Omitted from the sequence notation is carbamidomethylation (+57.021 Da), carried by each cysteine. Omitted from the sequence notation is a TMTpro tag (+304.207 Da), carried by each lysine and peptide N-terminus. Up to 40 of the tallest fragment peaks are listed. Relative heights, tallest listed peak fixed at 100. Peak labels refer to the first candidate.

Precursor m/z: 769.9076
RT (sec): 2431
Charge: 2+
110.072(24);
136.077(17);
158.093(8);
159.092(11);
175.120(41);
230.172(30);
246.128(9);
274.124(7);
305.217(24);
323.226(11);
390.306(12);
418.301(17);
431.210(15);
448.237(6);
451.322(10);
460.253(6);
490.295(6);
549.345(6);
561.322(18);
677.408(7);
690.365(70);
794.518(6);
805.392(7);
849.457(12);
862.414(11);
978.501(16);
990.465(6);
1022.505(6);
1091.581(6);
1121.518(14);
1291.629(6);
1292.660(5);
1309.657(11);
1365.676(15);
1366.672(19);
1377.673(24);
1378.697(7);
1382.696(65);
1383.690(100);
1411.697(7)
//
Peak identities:
175.120  y1 +R
448.237  y3 +CL
561.322  y4 +I
690.365  y5 +E
805.392  y6 +D
862.414  y7 +G
990.465  y8 +Q
1121.518  y9 +M
418.301  b1 +L
549.345  b2 +M
677.408  b3 +Q
849.457  b5 +GD
978.501  b6 +E
1091.581  b7 +I
158.093  y1-17
431.210  y3-17
390.306  a1
305.217  tag ion
Leading candidate: LMQGDEICLR [0.99]
Monoisotopic mass: 1537.7917 Da; Error: +5.8 ppm; Matched intensity: 42%; Cleavages seen: 8 of 9; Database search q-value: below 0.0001; Observed mass: 1537.801 Da

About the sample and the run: Sample organism: Mus musculus. Conditions of this sample: material: medial prefrontal cortex. Protein cleavage by trypsin. The experiment used Orbitrap Fusion Lumos as its mass spectrometer.